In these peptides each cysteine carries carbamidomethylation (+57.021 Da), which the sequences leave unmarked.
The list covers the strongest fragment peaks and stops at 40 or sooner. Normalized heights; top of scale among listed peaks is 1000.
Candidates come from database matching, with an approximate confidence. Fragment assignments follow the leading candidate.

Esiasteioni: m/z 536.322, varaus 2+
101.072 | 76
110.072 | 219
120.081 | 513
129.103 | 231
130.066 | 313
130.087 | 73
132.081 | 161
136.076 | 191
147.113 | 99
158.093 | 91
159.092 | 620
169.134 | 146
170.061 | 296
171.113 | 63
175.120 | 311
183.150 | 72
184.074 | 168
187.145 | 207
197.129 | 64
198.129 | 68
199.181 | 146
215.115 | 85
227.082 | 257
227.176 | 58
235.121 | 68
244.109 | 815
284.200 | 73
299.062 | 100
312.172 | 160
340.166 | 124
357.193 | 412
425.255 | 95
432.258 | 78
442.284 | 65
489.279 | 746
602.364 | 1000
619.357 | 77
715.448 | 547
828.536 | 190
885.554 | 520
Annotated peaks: 175.120 -> y1 +R, 432.258 -> y4 +SLG, 489.279 -> y5 +G, 602.364 -> y6 +L, 715.448 -> y7 +I, 828.536 -> y8 +L, 885.554 -> y9 +G, 244.109 -> b2 +WG, 357.193 -> b3 +L, 158.093 -> y1-NH3, 215.115 -> y2-NH3, 171.113 -> int GL, 199.181 -> int LI-CO, 227.176 -> int LI, 284.200 -> int GLI, 159.092 -> imm W
Call: WGLILGSLGR
Estimated probability: 99%
PTMs: none
Calculated monoisotopic mass: 1070.6237 Da
Matched intensity: 60%
Protein: 2-(3-amino-3-carboxypropyl)histidine synthase subunit 1 (dph-1, Q7SC98)
Residues: 346-355
Species: Neurospora crassa
Precursor neutral mass: 1070.629 Da
Order not shown by the fragments: S7-G9

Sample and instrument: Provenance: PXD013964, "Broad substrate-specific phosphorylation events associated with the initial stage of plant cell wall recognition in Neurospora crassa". The sample was sourced from Neurospora crassa. Experimental condition: strain: FGSC 2489; genotype: wild type; medium: Vogel's salts, pre-grown on 2% sucrose; treatment: cellobiose; dose: 0.5%; time: 2 minute. The protease used was trypsin. Mass spectrometer: Q Exactive.